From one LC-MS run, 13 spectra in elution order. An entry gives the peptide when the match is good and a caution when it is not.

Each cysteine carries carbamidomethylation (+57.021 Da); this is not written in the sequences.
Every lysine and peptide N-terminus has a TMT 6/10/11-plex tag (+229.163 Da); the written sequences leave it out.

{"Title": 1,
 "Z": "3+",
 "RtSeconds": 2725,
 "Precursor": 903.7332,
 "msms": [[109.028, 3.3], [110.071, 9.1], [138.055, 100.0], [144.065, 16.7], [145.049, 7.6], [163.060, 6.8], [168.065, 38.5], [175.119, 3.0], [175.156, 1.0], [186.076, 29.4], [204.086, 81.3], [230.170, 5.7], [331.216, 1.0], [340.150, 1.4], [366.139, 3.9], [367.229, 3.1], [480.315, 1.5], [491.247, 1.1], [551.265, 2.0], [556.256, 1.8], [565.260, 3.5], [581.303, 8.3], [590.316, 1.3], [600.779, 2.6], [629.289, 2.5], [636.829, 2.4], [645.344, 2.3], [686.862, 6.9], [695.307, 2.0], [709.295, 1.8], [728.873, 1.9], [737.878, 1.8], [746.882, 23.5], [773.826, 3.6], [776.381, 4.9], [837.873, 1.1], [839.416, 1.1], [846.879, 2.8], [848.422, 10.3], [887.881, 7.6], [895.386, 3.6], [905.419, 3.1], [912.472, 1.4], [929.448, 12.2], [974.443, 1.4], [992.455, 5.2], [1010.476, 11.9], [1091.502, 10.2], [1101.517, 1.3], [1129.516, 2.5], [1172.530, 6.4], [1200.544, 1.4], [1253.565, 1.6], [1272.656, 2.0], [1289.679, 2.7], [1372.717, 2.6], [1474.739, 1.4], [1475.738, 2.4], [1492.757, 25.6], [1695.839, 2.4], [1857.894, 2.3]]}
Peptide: HLN[Glycan:HexNAc3Hex5]DTFSAR, probability 90%
Labelled peaks: 175.119 is y1, 581.303 is y5, 367.229 is b1, 480.315 is b2, 340.150 is y6-NH3++, 138.055 is ox HexNAc fragment, 144.065 is ox HexNAc fragment, 168.065 is ox HexNAc-2H2O, 186.076 is ox HexNAc-H2O, 204.086 is ox HexNAc, 366.139 is ox HexHexNAc, 645.344 is Y0++, 746.882 is Y1++, 848.422 is Y2++, 929.448 is Y3++, 1010.476 is Y4++, 1091.502 is Y5++, 1289.679 is Y0, 1492.757 is Y1, 1695.839 is Y2, 1857.894 is Y3, 110.071 is H immonium, 230.170 is intact tag

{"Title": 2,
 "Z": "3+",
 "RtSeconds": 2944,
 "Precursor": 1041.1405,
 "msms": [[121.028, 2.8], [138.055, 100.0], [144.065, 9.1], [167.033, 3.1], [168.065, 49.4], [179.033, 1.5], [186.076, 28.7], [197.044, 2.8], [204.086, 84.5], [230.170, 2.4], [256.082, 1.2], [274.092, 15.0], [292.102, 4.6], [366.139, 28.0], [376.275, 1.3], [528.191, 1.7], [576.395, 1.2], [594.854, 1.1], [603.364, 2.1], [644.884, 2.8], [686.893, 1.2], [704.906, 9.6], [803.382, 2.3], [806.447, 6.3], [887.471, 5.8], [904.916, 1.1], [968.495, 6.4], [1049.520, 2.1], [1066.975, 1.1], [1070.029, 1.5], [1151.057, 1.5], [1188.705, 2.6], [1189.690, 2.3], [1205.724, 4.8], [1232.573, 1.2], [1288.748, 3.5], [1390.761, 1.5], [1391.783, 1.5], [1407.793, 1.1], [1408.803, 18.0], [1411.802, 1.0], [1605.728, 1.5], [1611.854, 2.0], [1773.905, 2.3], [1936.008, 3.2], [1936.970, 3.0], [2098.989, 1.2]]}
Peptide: QN[Glycan:HexNAc4Hex5NeuAc1]GTLSK selected as M+2, probability 90%
Labelled peaks: 376.275 is y1, 576.395 is y3, 138.055 is ox HexNAc fragment, 144.065 is ox HexNAc fragment, 168.065 is ox HexNAc-2H2O, 186.076 is ox HexNAc-H2O, 204.086 is ox HexNAc, 274.092 is ox NeuAc-H2O, 292.102 is ox NeuAc, 366.139 is ox HexHexNAc, 528.191 is ox Hex2HexNAc, 603.364 is Y0++, 704.906 is Y1++, 806.447 is Y2++, 887.471 is Y3++, 968.495 is Y4++, 1049.520 is Y5++, 1205.724 is Y0, 1408.803 is Y1, 1611.854 is Y2, 1773.905 is Y3, 1936.008 is Y4, 230.170 is intact tag

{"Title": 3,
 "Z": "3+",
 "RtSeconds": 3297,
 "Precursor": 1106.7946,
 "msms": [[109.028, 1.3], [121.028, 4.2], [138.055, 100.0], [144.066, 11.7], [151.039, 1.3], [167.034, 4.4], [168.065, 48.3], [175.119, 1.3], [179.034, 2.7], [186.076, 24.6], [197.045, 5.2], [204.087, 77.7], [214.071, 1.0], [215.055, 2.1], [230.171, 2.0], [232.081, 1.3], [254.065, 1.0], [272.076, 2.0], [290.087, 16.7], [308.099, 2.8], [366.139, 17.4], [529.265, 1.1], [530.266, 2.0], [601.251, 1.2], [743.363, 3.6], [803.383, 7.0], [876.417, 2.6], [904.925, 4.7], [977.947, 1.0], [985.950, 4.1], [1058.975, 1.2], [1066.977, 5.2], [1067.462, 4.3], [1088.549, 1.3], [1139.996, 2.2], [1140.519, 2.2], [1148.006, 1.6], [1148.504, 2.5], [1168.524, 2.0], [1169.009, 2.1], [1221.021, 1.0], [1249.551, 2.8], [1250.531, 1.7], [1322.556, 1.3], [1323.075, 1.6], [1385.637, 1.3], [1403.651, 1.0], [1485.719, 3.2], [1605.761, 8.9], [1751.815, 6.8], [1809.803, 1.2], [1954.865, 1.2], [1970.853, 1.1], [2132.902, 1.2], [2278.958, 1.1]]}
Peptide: unidentified

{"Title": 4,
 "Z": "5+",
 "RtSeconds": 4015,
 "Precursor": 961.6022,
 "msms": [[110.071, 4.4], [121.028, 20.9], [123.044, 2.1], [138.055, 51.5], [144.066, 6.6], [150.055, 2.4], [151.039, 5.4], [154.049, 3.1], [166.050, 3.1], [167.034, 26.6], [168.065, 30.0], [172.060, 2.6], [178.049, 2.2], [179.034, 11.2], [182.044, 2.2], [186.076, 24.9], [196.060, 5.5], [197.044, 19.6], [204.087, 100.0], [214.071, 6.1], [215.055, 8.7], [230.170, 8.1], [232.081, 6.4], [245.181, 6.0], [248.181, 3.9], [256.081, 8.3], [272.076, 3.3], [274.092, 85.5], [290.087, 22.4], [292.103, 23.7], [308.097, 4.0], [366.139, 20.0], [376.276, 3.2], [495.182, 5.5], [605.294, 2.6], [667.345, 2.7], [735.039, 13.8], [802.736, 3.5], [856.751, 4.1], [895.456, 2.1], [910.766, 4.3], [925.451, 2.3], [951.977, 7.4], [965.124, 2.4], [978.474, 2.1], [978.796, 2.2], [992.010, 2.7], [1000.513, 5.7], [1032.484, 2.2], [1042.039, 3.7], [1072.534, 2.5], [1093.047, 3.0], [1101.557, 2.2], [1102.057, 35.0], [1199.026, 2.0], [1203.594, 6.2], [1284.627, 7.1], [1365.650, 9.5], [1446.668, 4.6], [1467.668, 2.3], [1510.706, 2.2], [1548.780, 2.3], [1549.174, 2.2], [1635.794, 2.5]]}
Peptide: HTEQAEFHVSDNK carrying about 2804 Da of N-glycan of unsettled composition, probability 90%
Labelled peaks: 376.276 is y1, 925.451 is b6, 1072.534 is b7, 605.294 is b8++, 1510.706 is b11, 138.055 is ox HexNAc fragment, 144.066 is ox HexNAc fragment, 168.065 is ox HexNAc-2H2O, 186.076 is ox HexNAc-H2O, 204.087 is ox HexNAc, 274.092 is ox NeuAc-H2O, 292.103 is ox NeuAc, 366.139 is ox HexHexNAc, 667.345 is Y0+++, 735.039 is Y1+++, 802.736 is Y2+++, 856.751 is Y3+++, 910.766 is Y4+++, 1000.513 is Y0++, 1102.057 is Y1++, 1203.594 is Y2++, 1284.627 is Y3++, 1365.650 is Y4++, 1446.668 is Y5++, 110.071 is H immonium, 230.170 is intact tag

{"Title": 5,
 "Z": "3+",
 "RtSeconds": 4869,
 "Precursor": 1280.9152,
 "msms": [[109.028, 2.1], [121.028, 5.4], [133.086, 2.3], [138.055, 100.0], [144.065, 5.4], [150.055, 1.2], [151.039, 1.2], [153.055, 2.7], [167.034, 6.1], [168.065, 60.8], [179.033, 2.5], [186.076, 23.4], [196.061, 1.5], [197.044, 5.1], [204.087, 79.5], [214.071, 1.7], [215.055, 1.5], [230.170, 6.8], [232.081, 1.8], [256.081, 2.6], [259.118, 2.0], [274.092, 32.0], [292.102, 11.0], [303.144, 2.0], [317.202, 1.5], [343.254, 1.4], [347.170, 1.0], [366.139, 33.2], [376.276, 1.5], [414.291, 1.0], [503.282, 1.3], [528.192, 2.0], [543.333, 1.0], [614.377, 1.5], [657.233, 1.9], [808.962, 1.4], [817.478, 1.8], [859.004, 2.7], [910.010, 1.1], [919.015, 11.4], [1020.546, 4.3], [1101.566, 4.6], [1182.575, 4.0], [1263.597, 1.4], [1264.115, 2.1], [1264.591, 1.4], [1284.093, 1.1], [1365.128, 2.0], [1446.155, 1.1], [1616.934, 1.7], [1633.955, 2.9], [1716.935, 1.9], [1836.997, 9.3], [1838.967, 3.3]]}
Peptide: LAEALTTSQN[Glycan:HexNAc4Hex5NeuAc2]K selected as M+2, probability 90%
Labelled peaks: 376.276 is y1, 343.254 is b1, 414.291 is b2, 543.333 is b3, 614.377 is b4, 138.055 is ox HexNAc fragment, 144.065 is ox HexNAc fragment, 168.065 is ox HexNAc-2H2O, 186.076 is ox HexNAc-H2O, 204.087 is ox HexNAc, 274.092 is ox NeuAc-H2O, 292.102 is ox NeuAc, 366.139 is ox HexHexNAc, 528.192 is ox Hex2HexNAc, 657.233 is ox HexHexNAcNeuAc, 817.478 is Y0++, 919.015 is Y1++, 1020.546 is Y2++, 1633.955 is Y0, 230.170 is intact tag

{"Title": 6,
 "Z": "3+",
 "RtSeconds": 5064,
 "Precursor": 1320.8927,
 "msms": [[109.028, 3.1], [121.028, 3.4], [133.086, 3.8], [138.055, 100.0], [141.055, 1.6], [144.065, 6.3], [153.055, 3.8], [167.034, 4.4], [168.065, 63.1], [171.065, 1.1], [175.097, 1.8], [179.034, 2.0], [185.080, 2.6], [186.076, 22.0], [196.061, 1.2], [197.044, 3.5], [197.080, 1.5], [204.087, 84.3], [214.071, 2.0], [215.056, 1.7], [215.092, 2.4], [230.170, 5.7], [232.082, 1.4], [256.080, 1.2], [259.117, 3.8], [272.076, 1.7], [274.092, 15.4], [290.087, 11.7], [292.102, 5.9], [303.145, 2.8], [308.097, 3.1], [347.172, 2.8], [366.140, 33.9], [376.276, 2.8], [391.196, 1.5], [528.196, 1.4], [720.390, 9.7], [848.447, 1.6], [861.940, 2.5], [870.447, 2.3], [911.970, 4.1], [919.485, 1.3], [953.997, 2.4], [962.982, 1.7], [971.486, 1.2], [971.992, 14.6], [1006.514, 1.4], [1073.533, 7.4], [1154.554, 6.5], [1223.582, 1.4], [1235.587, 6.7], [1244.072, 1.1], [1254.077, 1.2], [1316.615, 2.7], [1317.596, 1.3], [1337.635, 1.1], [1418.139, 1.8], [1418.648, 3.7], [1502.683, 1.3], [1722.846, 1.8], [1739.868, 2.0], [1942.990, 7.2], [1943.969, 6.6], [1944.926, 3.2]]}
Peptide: FGN[Glycan:HexNAc4Hex5NeuAc1NeuGc1]WSAQPSCK, probability 90%
Labelled peaks: 376.276 is y1, 720.390 is y4, 848.447 is y5, 919.485 is y6, 1006.514 is y7, 138.055 is ox HexNAc fragment, 144.065 is ox HexNAc fragment, 168.065 is ox HexNAc-2H2O, 186.076 is ox HexNAc-H2O, 204.087 is ox HexNAc, 274.092 is ox NeuAc-H2O, 290.087 is ox NeuGc-H2O, 292.102 is ox NeuAc, 308.097 is ox NeuGc, 366.140 is ox HexHexNAc, 528.196 is ox Hex2HexNAc, 870.447 is Y0++, 971.992 is Y1++, 1073.533 is Y2++, 1154.554 is Y3++, 1235.587 is Y4++, 1316.615 is Y5++, 230.170 is intact tag

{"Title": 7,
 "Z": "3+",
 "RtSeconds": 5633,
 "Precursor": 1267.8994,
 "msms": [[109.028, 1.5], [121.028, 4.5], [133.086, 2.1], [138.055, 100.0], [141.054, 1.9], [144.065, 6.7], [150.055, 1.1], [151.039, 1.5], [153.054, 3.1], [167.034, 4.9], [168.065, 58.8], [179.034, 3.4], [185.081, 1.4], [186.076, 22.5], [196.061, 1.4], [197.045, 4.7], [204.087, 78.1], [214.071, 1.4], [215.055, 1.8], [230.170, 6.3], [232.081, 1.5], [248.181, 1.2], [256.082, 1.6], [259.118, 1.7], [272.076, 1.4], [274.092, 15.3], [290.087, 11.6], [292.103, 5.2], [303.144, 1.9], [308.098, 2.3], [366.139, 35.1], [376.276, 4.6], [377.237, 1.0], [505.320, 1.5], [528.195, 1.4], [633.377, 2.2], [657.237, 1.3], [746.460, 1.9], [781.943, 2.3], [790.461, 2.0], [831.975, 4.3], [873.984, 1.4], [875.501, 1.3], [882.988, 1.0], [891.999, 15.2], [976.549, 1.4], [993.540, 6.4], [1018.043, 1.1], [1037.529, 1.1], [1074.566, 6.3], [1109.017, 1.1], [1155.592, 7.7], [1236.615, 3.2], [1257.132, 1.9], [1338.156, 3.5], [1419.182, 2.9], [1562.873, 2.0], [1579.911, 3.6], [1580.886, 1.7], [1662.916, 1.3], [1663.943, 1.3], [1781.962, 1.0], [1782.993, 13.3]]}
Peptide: FN[Glycan:HexNAc4Hex5NeuAc1NeuGc1]LTEIQEK selected as M+1, probability 90%
Labelled peaks: 376.276 is y1, 505.320 is y2, 633.377 is y3, 746.460 is y4, 875.501 is y5, 976.549 is y6, 377.237 is b1, 138.055 is ox HexNAc fragment, 144.065 is ox HexNAc fragment, 168.065 is ox HexNAc-2H2O, 186.076 is ox HexNAc-H2O, 204.087 is ox HexNAc, 274.092 is ox NeuAc-H2O, 290.087 is ox NeuGc-H2O, 292.103 is ox NeuAc, 308.098 is ox NeuGc, 366.139 is ox HexHexNAc, 528.195 is ox Hex2HexNAc, 657.237 is ox HexHexNAcNeuAc, 790.461 is Y0++, 891.999 is Y1++, 993.540 is Y2++, 1074.566 is Y3++, 1155.592 is Y4++, 1236.615 is Y5++, 1579.911 is Y0, 1782.993 is Y1, 230.170 is intact tag

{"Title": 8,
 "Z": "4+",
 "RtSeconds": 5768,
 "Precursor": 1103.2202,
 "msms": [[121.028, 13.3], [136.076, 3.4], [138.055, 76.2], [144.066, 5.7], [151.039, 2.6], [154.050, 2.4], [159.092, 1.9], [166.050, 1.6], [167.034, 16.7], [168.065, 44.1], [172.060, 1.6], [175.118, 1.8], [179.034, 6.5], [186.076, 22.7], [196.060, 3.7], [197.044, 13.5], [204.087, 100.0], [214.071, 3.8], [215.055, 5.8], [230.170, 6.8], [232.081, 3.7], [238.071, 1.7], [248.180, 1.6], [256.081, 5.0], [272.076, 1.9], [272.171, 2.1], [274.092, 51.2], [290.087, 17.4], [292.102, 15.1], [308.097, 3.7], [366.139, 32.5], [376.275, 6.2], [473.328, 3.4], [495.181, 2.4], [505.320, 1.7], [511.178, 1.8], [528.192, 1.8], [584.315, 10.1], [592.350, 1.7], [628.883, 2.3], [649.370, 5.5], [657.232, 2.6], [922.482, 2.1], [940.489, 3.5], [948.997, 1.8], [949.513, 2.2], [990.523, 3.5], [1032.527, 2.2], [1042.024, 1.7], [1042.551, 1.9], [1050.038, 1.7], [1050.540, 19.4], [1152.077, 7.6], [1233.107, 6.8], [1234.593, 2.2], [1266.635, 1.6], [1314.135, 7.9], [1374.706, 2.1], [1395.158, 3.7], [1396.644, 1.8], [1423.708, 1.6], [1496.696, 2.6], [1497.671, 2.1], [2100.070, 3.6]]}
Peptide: N[Glycan:HexNAc4Hex5NeuAc2NeuGc1]SSLCALCIGSEK selected as M+1, probability 90%
Labelled peaks: 376.275 is y1, 505.320 is y2, 592.350 is y3, 649.370 is y4, 922.482 is y6, 1266.635 is y9, 138.055 is ox HexNAc fragment, 144.066 is ox HexNAc fragment, 168.065 is ox HexNAc-2H2O, 186.076 is ox HexNAc-H2O, 204.087 is ox HexNAc, 274.092 is ox NeuAc-H2O, 290.087 is ox NeuGc-H2O, 292.102 is ox NeuAc, 308.097 is ox NeuGc, 366.139 is ox HexHexNAc, 528.192 is ox Hex2HexNAc, 657.232 is ox HexHexNAcNeuAc, 948.997 is Y0++, 1050.540 is Y1++, 1152.077 is Y2++, 1233.107 is Y3++, 1314.135 is Y4++, 1395.158 is Y5++, 2100.070 is Y1, 230.170 is intact tag

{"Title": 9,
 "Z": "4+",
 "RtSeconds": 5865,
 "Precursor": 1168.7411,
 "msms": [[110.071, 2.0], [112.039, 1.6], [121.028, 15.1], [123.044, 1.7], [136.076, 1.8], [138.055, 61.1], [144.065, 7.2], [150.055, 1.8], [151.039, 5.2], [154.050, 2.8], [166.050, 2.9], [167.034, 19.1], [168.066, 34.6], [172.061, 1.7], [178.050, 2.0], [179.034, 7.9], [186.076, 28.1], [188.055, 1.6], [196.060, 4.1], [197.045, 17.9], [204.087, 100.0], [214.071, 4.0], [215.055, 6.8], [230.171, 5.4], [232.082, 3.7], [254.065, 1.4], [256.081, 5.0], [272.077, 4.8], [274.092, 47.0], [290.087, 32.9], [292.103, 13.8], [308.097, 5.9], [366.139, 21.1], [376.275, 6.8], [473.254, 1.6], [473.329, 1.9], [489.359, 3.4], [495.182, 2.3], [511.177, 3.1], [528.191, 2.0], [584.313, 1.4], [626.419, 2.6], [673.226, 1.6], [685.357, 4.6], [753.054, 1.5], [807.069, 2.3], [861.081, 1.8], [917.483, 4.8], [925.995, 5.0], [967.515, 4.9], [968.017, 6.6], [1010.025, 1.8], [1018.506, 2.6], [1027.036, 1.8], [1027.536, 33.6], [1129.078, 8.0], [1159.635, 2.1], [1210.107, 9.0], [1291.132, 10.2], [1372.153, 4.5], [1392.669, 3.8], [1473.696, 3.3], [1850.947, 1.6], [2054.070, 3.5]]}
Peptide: NENFNFTEHLK plus an N-glycan near 2821 Da; its composition is open, probability 90%
Labelled peaks: 376.275 is y1, 489.359 is y2, 626.419 is y3, 473.254 is b2, 138.055 is ox HexNAc fragment, 144.065 is ox HexNAc fragment, 168.066 is ox HexNAc-2H2O, 186.076 is ox HexNAc-H2O, 204.087 is ox HexNAc, 274.092 is ox NeuAc-H2O, 292.103 is ox NeuAc, 366.139 is ox HexHexNAc, 528.191 is ox Hex2HexNAc, 685.357 is Y1+++, 753.054 is Y2+++, 807.069 is Y3+++, 861.081 is Y4+++, 925.995 is Y0++, 1027.536 is Y1++, 1129.078 is Y2++, 1210.107 is Y3++, 1291.132 is Y4++, 1372.153 is Y5++, 1850.947 is Y0, 2054.070 is Y1, 110.071 is H immonium, 230.171 is intact tag

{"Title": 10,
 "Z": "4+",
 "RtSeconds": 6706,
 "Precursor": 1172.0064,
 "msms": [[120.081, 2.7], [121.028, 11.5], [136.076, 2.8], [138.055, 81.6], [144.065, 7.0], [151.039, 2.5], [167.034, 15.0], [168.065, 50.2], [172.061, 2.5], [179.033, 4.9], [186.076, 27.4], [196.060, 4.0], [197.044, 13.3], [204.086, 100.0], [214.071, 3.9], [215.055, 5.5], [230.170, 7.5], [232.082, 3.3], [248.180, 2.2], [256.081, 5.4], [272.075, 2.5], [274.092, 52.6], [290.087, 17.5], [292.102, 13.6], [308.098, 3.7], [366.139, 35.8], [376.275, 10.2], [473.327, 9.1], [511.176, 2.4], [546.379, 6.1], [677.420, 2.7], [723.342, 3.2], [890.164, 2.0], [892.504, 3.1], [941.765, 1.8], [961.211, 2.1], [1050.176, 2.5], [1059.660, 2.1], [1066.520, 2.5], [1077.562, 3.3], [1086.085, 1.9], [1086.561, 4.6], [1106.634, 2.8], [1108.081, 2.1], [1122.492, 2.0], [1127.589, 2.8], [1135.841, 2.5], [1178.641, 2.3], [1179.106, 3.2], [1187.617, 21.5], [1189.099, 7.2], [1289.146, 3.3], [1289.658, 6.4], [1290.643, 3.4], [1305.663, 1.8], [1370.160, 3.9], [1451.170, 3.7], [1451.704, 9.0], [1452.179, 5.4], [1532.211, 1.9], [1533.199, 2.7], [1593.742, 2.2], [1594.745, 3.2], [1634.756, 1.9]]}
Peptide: SNYELN[Glycan:HexNAc4Hex5NeuAc2NeuGc1]DTLSQMGIK selected as M+2, probability 90%
Labelled peaks: 376.275 is y1, 546.379 is y3, 677.420 is y4, 892.504 is y6, 1106.634 is y8, 723.342 is b4, 138.055 is ox HexNAc fragment, 144.065 is ox HexNAc fragment, 168.065 is ox HexNAc-2H2O, 186.076 is ox HexNAc-H2O, 204.086 is ox HexNAc, 274.092 is ox NeuAc-H2O, 290.087 is ox NeuGc-H2O, 292.102 is ox NeuAc, 308.098 is ox NeuGc, 366.139 is ox HexHexNAc, 1086.085 is Y0++, 1187.617 is Y1++, 1289.146 is Y2++, 1370.160 is Y3++, 1532.211 is Y5++, 136.076 is Y immonium, 230.170 is intact tag, 1289.658 is Y2++ 13C

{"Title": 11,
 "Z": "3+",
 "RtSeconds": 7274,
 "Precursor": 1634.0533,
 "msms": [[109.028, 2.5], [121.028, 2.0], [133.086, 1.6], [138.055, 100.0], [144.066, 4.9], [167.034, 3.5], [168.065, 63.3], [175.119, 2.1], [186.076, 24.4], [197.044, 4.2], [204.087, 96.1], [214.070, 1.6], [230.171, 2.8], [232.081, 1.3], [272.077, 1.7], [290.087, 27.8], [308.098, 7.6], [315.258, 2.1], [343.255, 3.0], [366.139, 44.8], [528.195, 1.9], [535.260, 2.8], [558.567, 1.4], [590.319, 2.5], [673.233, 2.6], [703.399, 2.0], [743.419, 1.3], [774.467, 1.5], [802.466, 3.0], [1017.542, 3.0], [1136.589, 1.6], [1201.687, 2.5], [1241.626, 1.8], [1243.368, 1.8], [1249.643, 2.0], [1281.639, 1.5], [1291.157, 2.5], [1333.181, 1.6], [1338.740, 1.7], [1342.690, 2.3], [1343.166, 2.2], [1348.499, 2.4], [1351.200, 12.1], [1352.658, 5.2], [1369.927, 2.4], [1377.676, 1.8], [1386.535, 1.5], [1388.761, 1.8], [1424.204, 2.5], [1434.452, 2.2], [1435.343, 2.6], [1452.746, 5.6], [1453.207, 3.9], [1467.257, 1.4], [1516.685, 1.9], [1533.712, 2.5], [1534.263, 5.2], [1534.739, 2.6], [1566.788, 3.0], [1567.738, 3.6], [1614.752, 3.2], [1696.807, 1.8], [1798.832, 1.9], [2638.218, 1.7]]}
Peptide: LSCLVTNLASYDGLN[Glycan:HexNAc4Hex7Fuc1NeuGc1]ISWSR selected as M+2, probability 90%
Labelled peaks: 175.119 is y1, 535.260 is y4, 1696.807 is y15, 343.255 is b1, 590.319 is b3, 703.399 is b4, 802.466 is b5, 1017.542 is b7, 1201.687 is b9, 1566.788 is b12, 315.258 is a1, 774.467 is a5, 138.055 is ox HexNAc fragment, 144.066 is ox HexNAc fragment, 168.065 is ox HexNAc-2H2O, 186.076 is ox HexNAc-H2O, 204.087 is ox HexNAc, 290.087 is ox NeuGc-H2O, 308.098 is ox NeuGc, 366.139 is ox HexHexNAc, 528.195 is ox Hex2HexNAc, 1249.643 is Y0++, 1351.200 is Y1++, 1424.204 is Y1+Fuc++, 1452.746 is Y2++, 1614.752 is Y4++, 230.171 is intact tag

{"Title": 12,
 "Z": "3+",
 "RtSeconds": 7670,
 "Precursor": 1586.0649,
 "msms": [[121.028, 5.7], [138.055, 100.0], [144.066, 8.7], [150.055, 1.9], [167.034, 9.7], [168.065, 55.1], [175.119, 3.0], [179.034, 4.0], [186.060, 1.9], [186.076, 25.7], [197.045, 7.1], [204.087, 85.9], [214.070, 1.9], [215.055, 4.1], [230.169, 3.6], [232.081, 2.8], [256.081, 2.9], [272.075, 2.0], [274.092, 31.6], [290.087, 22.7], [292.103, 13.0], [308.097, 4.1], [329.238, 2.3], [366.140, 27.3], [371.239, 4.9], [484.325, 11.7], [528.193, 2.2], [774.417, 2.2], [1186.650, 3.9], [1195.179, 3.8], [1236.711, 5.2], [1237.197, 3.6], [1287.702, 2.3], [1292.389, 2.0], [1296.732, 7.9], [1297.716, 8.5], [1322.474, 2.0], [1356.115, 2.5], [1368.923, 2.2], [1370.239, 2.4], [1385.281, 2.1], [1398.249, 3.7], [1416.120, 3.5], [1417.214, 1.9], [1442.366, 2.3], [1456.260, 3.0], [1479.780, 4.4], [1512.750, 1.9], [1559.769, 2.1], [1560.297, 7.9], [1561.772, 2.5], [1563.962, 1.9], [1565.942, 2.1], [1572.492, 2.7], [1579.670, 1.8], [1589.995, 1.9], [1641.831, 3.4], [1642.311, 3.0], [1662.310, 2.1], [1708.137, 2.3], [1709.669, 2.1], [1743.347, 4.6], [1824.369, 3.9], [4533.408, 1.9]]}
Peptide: VTNETLTLTFTVLQDIPVR, glycosylated (about 2367 Da of glycan, composition uncertain), probability 90%
Labelled peaks: 175.119 is y1, 371.239 is y3, 484.325 is y4, 329.238 is b1, 774.417 is b5, 138.055 is ox HexNAc fragment, 144.066 is ox HexNAc fragment, 168.065 is ox HexNAc-2H2O, 186.076 is ox HexNAc-H2O, 204.087 is ox HexNAc, 274.092 is ox NeuAc-H2O, 292.103 is ox NeuAc, 366.140 is ox HexHexNAc, 528.193 is ox Hex2HexNAc, 1195.179 is Y0++, 1296.732 is Y1++, 1398.249 is Y2++, 1560.297 is Y4++, 230.169 is intact tag

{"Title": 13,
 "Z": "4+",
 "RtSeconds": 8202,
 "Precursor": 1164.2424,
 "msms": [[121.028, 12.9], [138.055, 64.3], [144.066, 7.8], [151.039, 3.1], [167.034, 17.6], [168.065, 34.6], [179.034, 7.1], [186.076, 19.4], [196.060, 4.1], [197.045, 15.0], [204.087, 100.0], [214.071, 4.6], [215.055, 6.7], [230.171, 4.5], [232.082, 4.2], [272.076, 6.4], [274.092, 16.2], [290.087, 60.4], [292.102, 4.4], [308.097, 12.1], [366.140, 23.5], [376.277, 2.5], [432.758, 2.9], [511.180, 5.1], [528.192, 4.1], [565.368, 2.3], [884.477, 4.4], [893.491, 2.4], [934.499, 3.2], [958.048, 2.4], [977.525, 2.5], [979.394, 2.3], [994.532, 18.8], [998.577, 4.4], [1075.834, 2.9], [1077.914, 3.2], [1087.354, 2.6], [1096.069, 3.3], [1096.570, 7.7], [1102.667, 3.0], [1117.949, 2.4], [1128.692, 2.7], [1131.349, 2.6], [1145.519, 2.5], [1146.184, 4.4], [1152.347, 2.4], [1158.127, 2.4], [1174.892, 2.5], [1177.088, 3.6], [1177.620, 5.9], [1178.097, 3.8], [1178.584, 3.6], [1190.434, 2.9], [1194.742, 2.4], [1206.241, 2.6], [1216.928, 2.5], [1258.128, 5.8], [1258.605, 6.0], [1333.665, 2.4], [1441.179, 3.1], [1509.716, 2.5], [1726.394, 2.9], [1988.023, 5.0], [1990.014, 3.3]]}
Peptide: unassigned

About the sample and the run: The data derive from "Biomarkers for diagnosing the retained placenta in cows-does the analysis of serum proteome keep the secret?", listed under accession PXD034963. In terms of species, the sample is from Bos taurus. Experimental condition: material: serum; time: 12-24 h after calving; mixed groups: retained placenta and physiologic puerperium samples plus pooled internal standard. The digest was prepared with trypsin. MS used: Q Exactive.